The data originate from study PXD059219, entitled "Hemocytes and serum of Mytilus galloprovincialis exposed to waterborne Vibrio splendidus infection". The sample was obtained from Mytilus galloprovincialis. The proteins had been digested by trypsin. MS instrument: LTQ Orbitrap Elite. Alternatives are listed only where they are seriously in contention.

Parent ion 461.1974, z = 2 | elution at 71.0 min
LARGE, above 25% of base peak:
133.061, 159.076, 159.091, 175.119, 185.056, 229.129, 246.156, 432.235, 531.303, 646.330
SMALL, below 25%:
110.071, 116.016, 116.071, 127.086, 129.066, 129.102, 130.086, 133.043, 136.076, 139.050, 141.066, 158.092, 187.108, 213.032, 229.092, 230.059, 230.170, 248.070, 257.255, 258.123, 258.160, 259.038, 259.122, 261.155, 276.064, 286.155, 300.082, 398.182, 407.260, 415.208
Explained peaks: 175.12: y1, 246.16: y2, 432.24: y3, 531.30: y4, 646.33: y5, 276.06: b2, 158.09: y1-NH3, 229.13: y2-NH3, 415.21: y3-NH3, 248.07: a2, 258.12: WA internal, 258.16: VW-CO internal, 286.16: VW internal, 133.04: C(cam) immonium, 159.09: W immonium
Candidate: DC[Carbamidomethyl]DVWAR
Posterior probability: 99%
Formula: C38H56N12O13S; Monoisotopic mass: 920.3811 Da; Precursor error: -0.9 ppm; Matched intensity: 60%; Protein: Metalloendopeptidase (MGAL_10B038792, A0A8B6CNH6); Residues: 541-547; Order taken from the database: D1-C2